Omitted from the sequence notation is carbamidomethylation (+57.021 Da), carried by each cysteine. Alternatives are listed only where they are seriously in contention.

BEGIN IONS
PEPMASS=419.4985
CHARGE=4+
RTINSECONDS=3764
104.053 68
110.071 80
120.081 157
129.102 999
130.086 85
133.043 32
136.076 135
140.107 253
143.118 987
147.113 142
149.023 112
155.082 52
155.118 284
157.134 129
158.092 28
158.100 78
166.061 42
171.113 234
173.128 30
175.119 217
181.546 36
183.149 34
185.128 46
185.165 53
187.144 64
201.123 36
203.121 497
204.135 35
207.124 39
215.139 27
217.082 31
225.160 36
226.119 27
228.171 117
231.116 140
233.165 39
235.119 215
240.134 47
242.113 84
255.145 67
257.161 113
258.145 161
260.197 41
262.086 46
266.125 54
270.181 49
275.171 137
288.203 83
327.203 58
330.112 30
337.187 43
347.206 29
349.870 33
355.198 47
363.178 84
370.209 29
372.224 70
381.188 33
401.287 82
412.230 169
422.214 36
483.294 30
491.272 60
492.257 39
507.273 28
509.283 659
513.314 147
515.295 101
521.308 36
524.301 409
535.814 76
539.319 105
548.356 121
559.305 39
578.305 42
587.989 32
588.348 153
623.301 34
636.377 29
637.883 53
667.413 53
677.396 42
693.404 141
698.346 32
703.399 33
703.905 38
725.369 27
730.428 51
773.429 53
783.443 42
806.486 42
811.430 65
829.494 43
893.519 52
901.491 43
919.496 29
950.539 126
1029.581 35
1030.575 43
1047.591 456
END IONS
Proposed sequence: GLVMVKPGSIK[Propionyl]PHQK
Estimated probability: 90%
Competing matches: none
Modified residues: propionylation on K11
Chemical formula: C76H131N21O19S
Theoretical neutral mass: 1673.9651 Da
Error: -0.1 ppm
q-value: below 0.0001
Protein's organism: Homo sapiens
Observed mass: 1673.965 Da
Stretches of unproven order: G1-L2
Explained peaks:
147.113 y1
275.171 y2
412.230 y3
509.283 y4
255.145 y4++
693.404 y5
347.206 y5++
806.486 y6
893.519 y7
950.539 y8
1047.591 y9
524.301 y9++
349.870 y9+++
588.348 y10++
637.883 y11++
703.399 y12++
171.113 b2
270.181 b3
129.102 y1-H2O
130.086 y1-NH3
257.161 y2-H2O
258.145 y2-NH3
491.272 y4-H2O
492.257 y4-NH3
1029.581 y9-H2O
1030.575 y9-NH3
515.295 y9-H2O++
143.118 a2
155.082 int(PG)
173.128 int(SI-CO)
201.123 int(SI)
203.121 int(VM-CO)
207.124 int(PH-CO)
228.171 int(VK)
231.116 int(VM)
235.119 int(PH)
242.113 int(PGS)
266.125 int(HQ)
355.198 int(PGSI)
363.178 int(PHQ)
370.209 int(KPGS)
539.319 int(PGSIK[Propionyl])
104.053 imm M
110.071 imm H
703.905 y12++ 13C

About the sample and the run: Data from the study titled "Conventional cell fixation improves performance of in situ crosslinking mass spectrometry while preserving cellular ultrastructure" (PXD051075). The study covers Escherichia coli and Homo sapiens. Experimental condition: strain: A549; material: cells; treatment: no fixation; dose: 1 mM labeling reagent; time: 30 min labeling; medium: Ham's F-12K with 10% FBS. Enzymatic digestion was performed using trypsin. The measurements used Orbitrap Eclipse as the mass spectrometer and HCD for fragmentation.